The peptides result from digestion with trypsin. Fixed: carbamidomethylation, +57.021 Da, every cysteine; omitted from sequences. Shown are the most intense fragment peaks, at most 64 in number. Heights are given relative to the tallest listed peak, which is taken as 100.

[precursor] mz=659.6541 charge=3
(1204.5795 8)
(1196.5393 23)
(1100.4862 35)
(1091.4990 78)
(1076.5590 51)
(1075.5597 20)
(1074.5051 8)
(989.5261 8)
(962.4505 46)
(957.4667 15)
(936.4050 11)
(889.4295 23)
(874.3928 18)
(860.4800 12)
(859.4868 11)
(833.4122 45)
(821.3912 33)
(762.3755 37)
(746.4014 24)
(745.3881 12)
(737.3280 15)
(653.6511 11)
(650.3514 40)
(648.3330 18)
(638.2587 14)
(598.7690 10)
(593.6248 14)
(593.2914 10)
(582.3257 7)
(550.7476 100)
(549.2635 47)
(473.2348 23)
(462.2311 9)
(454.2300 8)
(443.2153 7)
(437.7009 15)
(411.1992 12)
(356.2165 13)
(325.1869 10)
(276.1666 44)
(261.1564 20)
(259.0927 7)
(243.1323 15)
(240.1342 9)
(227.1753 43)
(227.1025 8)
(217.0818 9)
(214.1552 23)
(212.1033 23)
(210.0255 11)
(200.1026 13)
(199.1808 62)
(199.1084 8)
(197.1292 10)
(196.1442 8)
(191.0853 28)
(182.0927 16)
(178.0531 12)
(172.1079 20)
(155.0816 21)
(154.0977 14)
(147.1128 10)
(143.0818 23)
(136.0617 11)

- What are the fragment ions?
  147.1128 y1; 261.1564 y2; 473.2348 y4; 821.3912 y7; 936.4050 y8; 1196.5393 y10; 598.7690 y10++; 889.4295 y15++; 593.2914 y15+++; 200.1026 b2; 411.1992 b4; 182.0927 b2-H2O; 172.1079 a2; 653.6511 parent-H2O+++; 593.6248 y15+++ isotope

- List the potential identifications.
  QAPNIEKPYDPNHPDNK, probability 99%